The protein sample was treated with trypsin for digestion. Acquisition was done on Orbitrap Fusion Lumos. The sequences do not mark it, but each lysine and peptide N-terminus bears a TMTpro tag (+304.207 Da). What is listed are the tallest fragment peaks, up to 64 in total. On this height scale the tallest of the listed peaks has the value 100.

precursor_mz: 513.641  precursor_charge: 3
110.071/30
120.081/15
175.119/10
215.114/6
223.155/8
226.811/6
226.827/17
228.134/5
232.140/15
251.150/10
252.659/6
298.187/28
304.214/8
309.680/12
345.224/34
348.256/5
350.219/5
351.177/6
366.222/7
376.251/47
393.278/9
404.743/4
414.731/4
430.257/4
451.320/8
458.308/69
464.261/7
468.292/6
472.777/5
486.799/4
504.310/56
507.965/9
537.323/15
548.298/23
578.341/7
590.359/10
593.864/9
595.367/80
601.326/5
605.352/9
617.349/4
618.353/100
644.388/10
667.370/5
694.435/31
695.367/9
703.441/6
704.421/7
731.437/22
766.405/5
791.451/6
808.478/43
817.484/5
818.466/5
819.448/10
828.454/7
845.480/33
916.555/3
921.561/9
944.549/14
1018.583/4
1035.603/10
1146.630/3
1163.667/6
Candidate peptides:
1. AQNLNVHLIGR [0.99]
Molecular formula: C61[13C]7H116N20[15N]2O18 | Share of listed intensity explained: 77% | Observed mass: 1537.901 Da
Identified fragments:
175.119,y1
232.140,y2
345.224,y3
458.308,y4
595.367,y5
298.187,y5^2
694.435,y6
808.478,y7
404.743,y7^2
921.561,y8
1035.603,y9
1163.667,y10
376.251,b1
504.310,b2
618.353,b3
731.437,b4
845.480,b5
944.549,b6
215.114,y2-NH3
578.341,y5-NH3
791.451,y7-NH3
1018.583,y9-NH3
1146.630,y10-NH3
601.326,b3-NH3
828.454,b5-NH3
348.256,a1
590.359,a3
703.441,a4
817.484,a5
916.555,a6
507.965,precursor-NH3^3
223.155,int(HL-CO)
228.134,int(NL)
251.150,int(HL)
350.219,int(VHL)
351.177,int(NVH)
464.261,int(LNVH)
110.071,imm H